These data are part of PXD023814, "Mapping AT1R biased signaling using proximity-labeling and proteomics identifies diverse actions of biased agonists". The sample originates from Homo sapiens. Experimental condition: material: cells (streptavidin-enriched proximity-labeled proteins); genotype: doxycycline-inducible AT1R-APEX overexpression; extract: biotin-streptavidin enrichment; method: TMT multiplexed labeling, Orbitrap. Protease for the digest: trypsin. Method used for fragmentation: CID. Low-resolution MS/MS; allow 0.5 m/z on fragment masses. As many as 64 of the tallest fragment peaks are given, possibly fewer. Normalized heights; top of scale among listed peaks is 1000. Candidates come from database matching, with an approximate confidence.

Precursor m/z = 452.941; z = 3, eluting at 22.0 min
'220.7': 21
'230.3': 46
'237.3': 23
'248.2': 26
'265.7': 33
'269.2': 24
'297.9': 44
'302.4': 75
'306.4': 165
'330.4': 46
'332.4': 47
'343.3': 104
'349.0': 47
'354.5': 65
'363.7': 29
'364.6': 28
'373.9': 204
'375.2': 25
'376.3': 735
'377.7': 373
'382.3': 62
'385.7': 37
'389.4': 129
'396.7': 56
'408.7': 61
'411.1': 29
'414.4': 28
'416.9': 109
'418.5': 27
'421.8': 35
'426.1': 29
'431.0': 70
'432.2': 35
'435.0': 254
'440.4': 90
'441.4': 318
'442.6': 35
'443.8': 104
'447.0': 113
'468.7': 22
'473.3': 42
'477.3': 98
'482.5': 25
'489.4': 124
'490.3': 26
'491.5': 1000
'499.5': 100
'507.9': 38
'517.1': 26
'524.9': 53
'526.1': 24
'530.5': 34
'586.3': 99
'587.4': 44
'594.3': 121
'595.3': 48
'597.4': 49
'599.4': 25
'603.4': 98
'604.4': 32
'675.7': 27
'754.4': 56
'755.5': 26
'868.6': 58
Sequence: (+229.16)-IPPGC(+57.02)NLK(+229.16)
Confidence: confident
Modified residues: a TMT 6/10/11-plex tag on the N-terminus, carbamidomethylation on C5 and a TMT 6/10/11-plex tag on K8
Elemental formula: C55[13C]8H107N13[15N]2O15S
Intensity explained: 55%
Bond coverage: 6 of 7
Precursor neutral mass: 1355.801 Da
Order taken from the database: P3-G4
Ion assignments: {"b7^2": 491.5, "y1": 376.3, "b5^2": 377.7, "b6^2": 435.0, "y2": 489.4, "b4": 594.3, "p-H2O^3": 447.0, "b1": 343.3, "y3": 603.4, "b2": 440.4, "y4^2": 382.3, "b6": 868.6, "b5": 754.4, "b4 M+1": 595.3, "y7^2": 507.9, "y3 M+1": 604.4, "b5 M+1": 755.5, "y2 M+1": 490.3}